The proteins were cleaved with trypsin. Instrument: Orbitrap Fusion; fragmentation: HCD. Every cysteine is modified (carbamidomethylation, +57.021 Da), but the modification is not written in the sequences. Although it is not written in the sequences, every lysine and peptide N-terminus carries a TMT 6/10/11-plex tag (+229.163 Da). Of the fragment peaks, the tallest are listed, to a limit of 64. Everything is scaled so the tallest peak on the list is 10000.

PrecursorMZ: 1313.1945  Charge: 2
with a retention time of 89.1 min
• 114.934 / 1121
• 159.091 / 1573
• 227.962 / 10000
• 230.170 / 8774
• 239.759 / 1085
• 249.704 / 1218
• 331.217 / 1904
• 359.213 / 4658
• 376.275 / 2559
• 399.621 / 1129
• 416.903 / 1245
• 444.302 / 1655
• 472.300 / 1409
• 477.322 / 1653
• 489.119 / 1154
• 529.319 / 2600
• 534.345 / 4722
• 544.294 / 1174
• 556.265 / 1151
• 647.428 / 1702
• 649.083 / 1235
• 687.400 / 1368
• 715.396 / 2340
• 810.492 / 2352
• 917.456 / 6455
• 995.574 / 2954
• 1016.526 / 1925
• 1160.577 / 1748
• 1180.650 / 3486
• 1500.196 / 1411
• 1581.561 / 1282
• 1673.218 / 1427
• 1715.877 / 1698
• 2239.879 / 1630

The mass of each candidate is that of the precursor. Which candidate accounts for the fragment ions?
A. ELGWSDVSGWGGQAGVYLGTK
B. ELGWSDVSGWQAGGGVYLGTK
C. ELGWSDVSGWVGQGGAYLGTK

Candidate C. b and y ions with a match: 12 for A, 12 for B and 14 for C.

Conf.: firm, 99%
Peak identities: 376.275 [y1] | 477.322 [y2] | 534.345 [y3] | 647.428 [y4] | 810.492 [y5] | 995.574 [y8] | 1180.650 [y10] | 359.213 [b1] | 472.300 [b2] | 529.319 [b3] | 715.396 [b4] | 917.456 [b6] | 1016.526 [b7] | 1160.577 [b9] | 331.217 [a1] | 444.302 [a2] | 687.400 [a4] | 159.091 [Imm-W] | 230.170 [tag ion]